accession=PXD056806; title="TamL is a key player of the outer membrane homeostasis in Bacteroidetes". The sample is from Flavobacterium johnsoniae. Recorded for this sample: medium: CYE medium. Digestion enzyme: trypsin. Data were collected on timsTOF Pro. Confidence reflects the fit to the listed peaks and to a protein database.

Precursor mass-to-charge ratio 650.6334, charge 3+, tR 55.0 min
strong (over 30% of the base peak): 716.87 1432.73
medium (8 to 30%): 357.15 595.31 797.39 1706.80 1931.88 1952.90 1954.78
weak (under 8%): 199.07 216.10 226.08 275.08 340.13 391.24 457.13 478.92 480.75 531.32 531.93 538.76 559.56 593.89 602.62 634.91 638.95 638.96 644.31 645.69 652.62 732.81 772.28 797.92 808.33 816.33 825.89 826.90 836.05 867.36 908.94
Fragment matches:
531.32	y5
480.75	y9 2+
1432.73	y13
716.87	y13 2+
1706.80	y16
226.08	b2-H2O
340.13	b4-H2O
216.10	a2
Match: ENGGC(+57.02)PFLDADKDGVLDK
Match confidence: tentative, 60%
Neutral mass: 1948.878 Da